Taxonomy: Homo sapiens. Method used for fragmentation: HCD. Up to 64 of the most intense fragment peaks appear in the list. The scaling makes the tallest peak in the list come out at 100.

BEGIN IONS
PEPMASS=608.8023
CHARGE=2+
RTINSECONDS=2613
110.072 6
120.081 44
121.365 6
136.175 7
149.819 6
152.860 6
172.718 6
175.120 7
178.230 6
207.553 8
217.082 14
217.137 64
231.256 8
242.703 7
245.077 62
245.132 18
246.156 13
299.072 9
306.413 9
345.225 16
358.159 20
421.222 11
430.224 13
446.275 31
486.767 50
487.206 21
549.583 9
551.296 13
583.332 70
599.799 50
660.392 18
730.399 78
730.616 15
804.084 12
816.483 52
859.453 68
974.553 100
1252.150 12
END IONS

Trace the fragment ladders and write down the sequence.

Since the precursor at m/z 608.8023 has charge 2+, its neutral mass is 1215.590 Da.

The y ions, taken from the C-terminus, build up from water plus a proton (19.018):
y1 175.120: +156.102 = R
y2 246.156: +71.036 = A
y3 345.225: +99.069 = V
y4 446.275: +101.050 = T
y5 583.332: +137.057 = H
y6 730.399: +147.067 = F
y7 859.453: +129.054 = E
Final y -> MH+: 357.14 = an unassigned stretch

b ions, from the N-terminus, starting at a proton (1.007):
b2 245.077: +244.070 = possibly D + E, or M(+15.99) + P
b3 358.159: +113.082 = L/I
b4 487.206: +129.047 = E

These steps get as far as [gap 244.070]LEFHTVAR, leaving the gaps open. L stands for leucine or isoleucine, which have the same mass.

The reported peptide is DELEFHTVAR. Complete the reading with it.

The gap of 244.070 is DE, calculated 244.070.
Its calculated mass is 1215.588 Da, and the precursor gives 1215.590.

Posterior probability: 99%
Peak assignments: 110.072 (imm H); 120.081 (imm F); 175.120 (y1); 217.082 (a2); 245.077 (b2); 246.156 (y2); 345.225 (y3); 358.159 (b3); 421.222 (y7-18(2+)); 430.224 (y7(2+)); 446.275 (y4); 486.767 (y8(2+)); 487.206 (b4); 551.296 (y9(2+)); 583.332 (y5); 599.799 (prec-18(2+)); 730.399 (y6); 859.453 (y7)